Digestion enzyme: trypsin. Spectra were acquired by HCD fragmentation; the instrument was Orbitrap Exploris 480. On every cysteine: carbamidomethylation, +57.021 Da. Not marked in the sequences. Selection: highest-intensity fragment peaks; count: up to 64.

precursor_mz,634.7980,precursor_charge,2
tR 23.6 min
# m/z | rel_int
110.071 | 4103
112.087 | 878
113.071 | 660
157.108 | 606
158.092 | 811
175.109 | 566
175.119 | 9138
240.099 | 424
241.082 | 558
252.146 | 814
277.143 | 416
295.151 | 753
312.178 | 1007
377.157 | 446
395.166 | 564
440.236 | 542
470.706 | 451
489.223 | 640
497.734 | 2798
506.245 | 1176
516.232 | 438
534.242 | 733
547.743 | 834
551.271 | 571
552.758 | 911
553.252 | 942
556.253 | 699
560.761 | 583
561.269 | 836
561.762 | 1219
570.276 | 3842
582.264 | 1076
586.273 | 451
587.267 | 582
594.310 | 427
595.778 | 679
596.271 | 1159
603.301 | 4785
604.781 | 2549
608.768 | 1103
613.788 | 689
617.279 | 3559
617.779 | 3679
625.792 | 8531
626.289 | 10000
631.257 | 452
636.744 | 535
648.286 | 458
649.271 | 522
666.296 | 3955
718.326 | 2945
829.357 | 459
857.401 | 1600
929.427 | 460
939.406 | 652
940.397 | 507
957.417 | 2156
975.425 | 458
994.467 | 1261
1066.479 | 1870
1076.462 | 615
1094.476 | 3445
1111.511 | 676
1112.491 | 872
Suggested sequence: EQHRDYQHR
Match confidence: secure, 99%
Modified residues: none
Calculated mass: 1267.5806 Da
Mass error: +0.6 ppm
Intensity explained: 75%
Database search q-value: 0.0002
Order not fixed by the main ion series: none
Peak identities: 110.071 (immonium H) | 112.087 (immonium R-NH3) | 157.108 (y(1)-H2O) | 158.092 (y(1)-NH3) | 175.119 (y(1)) | 240.099 (b(2)-H2O) | 241.082 (b(2)-NH3) | 295.151 (y(2)-NH3) | 312.178 (y(2)) | 377.157 (b(3)-H2O) | 395.166 (b(3)) | 440.236 (y(3)) | 497.734 (y(7)-NH3++) | 506.245 (y(7)++) | 534.242 (b(4)-NH3) | 547.743 (b(8)++) | 551.271 (b(4)) | 561.269 (y(8)-H2O++) | 561.762 (y(8)-NH3++) | 570.276 (y(8)++) | 586.273 (y(4)-NH3) | 603.301 (y(4)) | 625.792 (p-H2O++) | 626.289 (p-NH3++) | 648.286 (b(5)-H2O) | 649.271 (b(5)-NH3) | 666.296 (b(5)) | 718.326 (y(5)) | 829.357 (b(6)) | 857.401 (y(6)-NH3) | 929.427 (a(7)) | 939.406 (b(7)-H2O) | 940.397 (b(7)-NH3) | 957.417 (b(7)) | 994.467 (y(7)-NH3) | 1066.479 (a(8)) | 1076.462 (b(8)-H2O) | 1094.476 (b(8))